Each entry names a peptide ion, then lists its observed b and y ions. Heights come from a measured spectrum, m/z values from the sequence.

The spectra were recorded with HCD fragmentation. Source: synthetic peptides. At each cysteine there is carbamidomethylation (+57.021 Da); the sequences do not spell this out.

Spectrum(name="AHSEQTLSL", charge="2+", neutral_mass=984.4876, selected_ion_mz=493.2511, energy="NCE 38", mz=[110.071, 132.102, 209.103, 219.134, 277.122, 296.135, 327.646, 425.178, 553.237, 654.284, 767.368, 854.400], ab=[190, 700, 810, 1000, 30, 370, 30, 250, 380, 400, 50, 10], ion=["immonium H", "y1", "b2", "y2", "b5(2+)", "b3", "b6(2+)", "b4", "b5", "b6", "b7", "b8"])

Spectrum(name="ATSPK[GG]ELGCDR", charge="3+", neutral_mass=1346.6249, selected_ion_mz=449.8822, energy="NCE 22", mz=[173.092, 175.119, 254.103, 290.146, 300.161, 310.645, 364.682, 421.224, 450.177, 496.235, 507.198, 544.761, 588.277, 599.315, 620.282, 638.801, 728.357, 749.325], ab=[170, 20, 20, 20, 10, 50, 10, 10, 70, 70, 400, 640, 1000, 10, 130, 110, 60, 70], ion=["b2", "y1", "y4(2+)", "y2", "b5(2+)", "y5(2+)", "b6(2+)", "b7(2+)", "y3", "y7(2+)", "y4", "y8(2+)", "y9(2+)", "b5", "y5", "y10(2+)", "b6", "y6"])

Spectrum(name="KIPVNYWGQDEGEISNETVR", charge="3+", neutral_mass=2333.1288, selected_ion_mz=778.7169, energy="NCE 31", mz=[175.119, 242.186, 274.187, 375.235, 409.722, 438.307, 504.278, 552.350, 601.304, 618.321, 694.336, 705.353, 715.414, 717.329, 758.857, 810.368, 818.437, 901.493, 947.479, 958.515, 1004.501, 1046.982, 1086.573, 1133.543, 1201.600, 1248.570, 1330.643, 1387.664, 1433.650, 1516.707], ab=[110, 160, 40, 110, 30, 40, 80, 30, 40, 240, 10, 1000, 80, 30, 10, 20, 530, 80, 140, 30, 400, 20, 40, 80, 60, 110, 20, 20, 40, 30], ion=["y1", "b2", "y2", "y3", "y7(2+)", "b4", "y4", "b5", "b10(2+)", "y5", "b12(2+)", "y6", "b6", "y13(2+)", "b13(2+)", "y14(2+)", "y7", "b7", "y8", "b8", "y9", "y18(2+)", "b9", "y10", "b10", "y11", "b11", "b12", "y13", "b13"])

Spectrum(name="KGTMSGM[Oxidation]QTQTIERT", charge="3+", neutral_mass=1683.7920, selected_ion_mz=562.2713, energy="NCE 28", mz=[120.066, 259.650, 276.167, 287.171, 310.174, 355.154, 405.209, 418.212, 419.183, 469.707, 505.244, 518.293, 584.260, 619.341, 709.301, 747.400, 837.359, 848.447, 938.407, 976.506, 1066.466], ab=[90, 40, 110, 40, 70, 120, 340, 120, 100, 350, 50, 410, 90, 1000, 300, 600, 220, 180, 90, 60, 40], ion=["y1", "y4(2+)", "y2", "b3", "y5(2+)", "b7(2+)", "y3", "b4", "b8(2+)", "b9(2+)", "b5", "y4", "b11(2+)", "y5", "b7", "y6", "b8", "y7", "b9", "y8", "b10"])